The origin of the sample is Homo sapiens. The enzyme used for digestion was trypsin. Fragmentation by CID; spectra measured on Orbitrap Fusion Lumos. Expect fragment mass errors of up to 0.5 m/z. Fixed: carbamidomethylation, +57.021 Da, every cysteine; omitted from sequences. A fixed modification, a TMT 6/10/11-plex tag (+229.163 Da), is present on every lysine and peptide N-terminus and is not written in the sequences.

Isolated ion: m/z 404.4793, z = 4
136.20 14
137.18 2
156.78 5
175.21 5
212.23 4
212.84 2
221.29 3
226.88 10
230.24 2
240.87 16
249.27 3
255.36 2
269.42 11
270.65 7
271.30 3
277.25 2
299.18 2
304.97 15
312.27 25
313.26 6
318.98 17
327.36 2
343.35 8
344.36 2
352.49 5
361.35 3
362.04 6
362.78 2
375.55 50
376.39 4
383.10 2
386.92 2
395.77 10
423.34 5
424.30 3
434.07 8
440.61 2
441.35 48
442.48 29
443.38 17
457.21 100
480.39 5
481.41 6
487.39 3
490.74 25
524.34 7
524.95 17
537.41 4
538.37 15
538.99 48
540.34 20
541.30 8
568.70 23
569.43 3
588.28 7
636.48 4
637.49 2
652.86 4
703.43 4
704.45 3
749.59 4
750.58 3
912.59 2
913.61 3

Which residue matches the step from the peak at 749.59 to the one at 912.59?
The observed gap, 163.00, agrees with the residue mass of tyrosine (Y), 163.06.

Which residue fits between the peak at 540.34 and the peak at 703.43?
Gap 163.09: tyrosine (Y), residue mass 163.06.

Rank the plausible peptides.
IHGVLYYVEHR
Conf.: 0.99
Other possibilities: none close

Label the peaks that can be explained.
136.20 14 Imm-Y
137.18 2 unknown
156.78 5 y2++
175.21 5 y1
212.23 4 unknown
212.84 2 unknown
221.29 3 y3++
226.88 10 unknown
230.24 2 unknown
240.87 16 b2++
249.27 3 unknown
255.36 2 unknown
269.42 11 b3++
270.65 7 unknown
271.30 3 unknown
277.25 2 unknown
299.18 2 unknown
304.97 15 unknown
312.27 25 y2
313.26 6 unknown
318.98 17 b4++
327.36 2 unknown
343.35 8 b1
344.36 2 unknown
352.49 5 y5++
361.35 3 unknown
362.04 6 unknown
362.78 2 unknown
375.55 50 b5++
376.39 4 unknown
383.10 2 unknown
386.92 2 unknown
395.77 10 unknown
423.34 5 y3-H2O
424.30 3 unknown
434.07 8 y6++
440.61 2 unknown
441.35 48 y3
442.48 29 unknown
443.38 17 unknown
457.21 100 b6++
480.39 5 b2
481.41 6 unknown
487.39 3 unknown
490.74 25 y7++
524.34 7 unknown
524.95 17 unknown
537.41 4 b3
538.37 15 b7++
538.99 48 unknown
540.34 20 y4
541.30 8 y4 isotope
568.70 23 y9++
569.43 3 unknown
588.28 7 unknown
636.48 4 b4
637.49 2 b4 isotope
652.86 4 unknown
703.43 4 y5
704.45 3 unknown
749.59 4 b5
750.58 3 unknown
912.59 2 b6
913.61 3 unknown

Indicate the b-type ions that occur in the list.
b1, b2, b3, b4, b5, b6 and b7.